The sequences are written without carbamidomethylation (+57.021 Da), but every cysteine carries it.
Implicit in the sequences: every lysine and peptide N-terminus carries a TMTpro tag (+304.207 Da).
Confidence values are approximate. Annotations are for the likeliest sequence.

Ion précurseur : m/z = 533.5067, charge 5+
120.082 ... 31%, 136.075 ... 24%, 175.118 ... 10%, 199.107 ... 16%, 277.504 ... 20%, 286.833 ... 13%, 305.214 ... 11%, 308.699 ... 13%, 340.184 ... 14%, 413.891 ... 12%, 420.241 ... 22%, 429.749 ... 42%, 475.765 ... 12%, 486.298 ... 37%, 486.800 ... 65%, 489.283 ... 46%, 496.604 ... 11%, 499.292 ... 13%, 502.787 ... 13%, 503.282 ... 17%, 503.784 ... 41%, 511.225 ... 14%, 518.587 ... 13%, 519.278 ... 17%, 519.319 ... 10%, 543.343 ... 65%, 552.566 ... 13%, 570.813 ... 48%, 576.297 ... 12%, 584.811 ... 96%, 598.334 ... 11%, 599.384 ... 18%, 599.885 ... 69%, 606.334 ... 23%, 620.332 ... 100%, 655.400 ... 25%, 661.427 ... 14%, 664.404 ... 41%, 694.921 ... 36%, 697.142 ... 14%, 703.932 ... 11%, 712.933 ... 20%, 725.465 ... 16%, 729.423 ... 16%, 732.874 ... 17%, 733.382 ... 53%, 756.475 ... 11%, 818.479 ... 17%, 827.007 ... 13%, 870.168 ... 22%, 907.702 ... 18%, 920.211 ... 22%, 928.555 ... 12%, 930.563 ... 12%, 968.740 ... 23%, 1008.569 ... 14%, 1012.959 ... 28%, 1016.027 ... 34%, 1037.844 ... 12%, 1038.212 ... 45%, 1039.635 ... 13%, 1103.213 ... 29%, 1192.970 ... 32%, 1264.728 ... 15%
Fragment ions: 175.118 is y1; 486.800 is y5++; 543.343 is y6++; 599.885 is y7++; 664.404 is y8++; 712.933 is y9++; 429.749 is b4++; 286.833 is b4+++; 503.282 is b5++; 584.811 is b6++; 620.332 is b7++; 413.891 is b7+++; 733.382 is b9++; 661.427 is y3-NH3; 655.400 is y8-H2O++; 703.932 is y9-H2O++; 576.297 is b6-NH3++; 340.184 is int PEL; 120.082 is imm(F); 136.075 is imm(Y); 305.214 is cleaved tag
Peptide matches:
  RHPYFYAPELLFFAKR: 99%
Modified residues: only the fixed ones; Calculated mass: 2662.5033 Da; Matched intensity: 46%; Backbone bonds with an ion: 9 of 15; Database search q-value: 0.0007; Protein's organism: Homo sapiens; Precursor neutral mass: 2662.497 Da; Residues whose order the peaks leave open: R1-Y4, F12-K15

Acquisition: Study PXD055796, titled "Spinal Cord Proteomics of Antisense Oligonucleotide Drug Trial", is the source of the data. Biological source: Homo sapiens. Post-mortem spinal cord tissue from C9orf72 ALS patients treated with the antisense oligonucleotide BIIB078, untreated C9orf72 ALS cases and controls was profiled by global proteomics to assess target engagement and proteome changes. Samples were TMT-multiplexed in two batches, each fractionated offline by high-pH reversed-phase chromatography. Sample details: run type: fraction series; material: spinal cord tissue; extract: high-pH reversed-phase peptide fraction; fraction: 54. Proteins were cut into peptides with trypsin. The measurements used Orbitrap Astral as the mass spectrometer and HCD for fragmentation.